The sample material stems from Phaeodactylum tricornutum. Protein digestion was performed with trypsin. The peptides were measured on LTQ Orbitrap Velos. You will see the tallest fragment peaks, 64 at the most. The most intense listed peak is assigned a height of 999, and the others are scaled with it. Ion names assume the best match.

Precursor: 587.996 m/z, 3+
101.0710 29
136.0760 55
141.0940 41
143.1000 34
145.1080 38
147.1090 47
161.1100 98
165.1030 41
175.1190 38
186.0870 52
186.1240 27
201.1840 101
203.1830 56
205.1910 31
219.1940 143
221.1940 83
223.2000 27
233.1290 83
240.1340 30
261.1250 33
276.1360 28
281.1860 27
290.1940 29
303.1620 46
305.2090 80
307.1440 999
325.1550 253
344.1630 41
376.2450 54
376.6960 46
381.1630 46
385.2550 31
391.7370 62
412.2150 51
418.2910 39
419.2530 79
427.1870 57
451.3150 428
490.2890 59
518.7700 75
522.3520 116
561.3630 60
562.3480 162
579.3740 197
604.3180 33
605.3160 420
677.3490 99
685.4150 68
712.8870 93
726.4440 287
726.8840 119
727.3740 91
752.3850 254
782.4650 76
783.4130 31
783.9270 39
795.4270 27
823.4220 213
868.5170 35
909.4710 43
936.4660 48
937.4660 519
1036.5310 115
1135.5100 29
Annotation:
b6 937.4660
y1 451.3150
b3 605.3160
y3 726.4440
b4 752.3850
b5 823.4220
y2 579.3740
y2-NH3 562.3480
b7 1036.5310
cleaved tag 305.2090
b1 419.2530
y2-H2O 561.3630
b2 490.2890
int AN 186.0870
a6 909.4710
y2^2 290.1940
imm Q 101.0710
a5 795.4270
Putative peptide: (+304.21)-NADFANVFQK(+304.21) (confident)
Formula: C66[13C]14H124N20[15N]2O22; Calculated monoisotopic mass: 1760.9671 Da; Bond coverage: 9 of 9; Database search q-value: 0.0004; Residues whose order the peaks leave open: none